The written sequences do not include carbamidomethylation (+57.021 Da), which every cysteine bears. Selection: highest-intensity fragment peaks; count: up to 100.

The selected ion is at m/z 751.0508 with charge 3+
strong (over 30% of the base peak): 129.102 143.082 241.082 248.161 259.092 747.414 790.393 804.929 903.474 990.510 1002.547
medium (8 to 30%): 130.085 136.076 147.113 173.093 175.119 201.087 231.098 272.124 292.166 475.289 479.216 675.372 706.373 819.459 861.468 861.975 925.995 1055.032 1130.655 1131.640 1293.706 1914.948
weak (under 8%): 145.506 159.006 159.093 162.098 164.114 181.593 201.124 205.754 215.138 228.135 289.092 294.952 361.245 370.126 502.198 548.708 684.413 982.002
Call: AAEEEIN[+0.9840]SLYKVIDEANLTK (confidence 99%)
Elemental formula: C98H159N23O37 | Explained intensity: 84% | Bond coverage: 16 of 19 | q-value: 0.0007 | Protein match: Phakinin (BFSP2, Q13515) | Protein's organism: Homo sapiens | Order not shown by the fragments: S8-L9, E15-A16
Marked peaks:
- 129.102: y1-H2O
- 130.085: y1-NH3
- 136.076: Imm-Y
- 143.082: b2
- 147.113: y1
- 173.093: internal-AE-CO
- 201.087: internal-AE
- 201.124: internal-SL
- 215.138: internal-LT
- 228.135: internal-NL
- 231.098: internal-EE-CO
- 241.082: internal-EE-H2O
- 248.161: y2
- 259.092: internal-EE
- 272.124: b3
- 292.166: internal-YK
- 361.245: y3
- 475.289: y4
- 479.216: internal-N[+0.9840]SLY
- 675.372: y6
- 747.414: y13++
- 790.393: y7
- 804.929: y14++
- 861.468: y15++
- 903.474: y8
- 925.995: y16++
- 982.002: y17-NH3++
- 990.510: y17++
- 1002.547: y9
- 1055.032: y18++
- 1130.655: y10
- 1293.706: y11

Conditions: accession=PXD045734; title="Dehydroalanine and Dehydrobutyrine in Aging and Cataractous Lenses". Sample species: Homo sapiens. Lens regions homogenized and split into water-soluble, urea-soluble and urea-insoluble fractions; reduced, alkylated, trypsin-digested, STAGE-tip cleaned; nanoLC C18 90-min gradient, Q Exactive Plus, data-dependent HCD MS/MS. Experimental condition: material: lens fiber cells; extract: urea-insoluble fraction; lens region: cortex. Digestion enzyme: trypsin. Precursor fragmentation: HCD.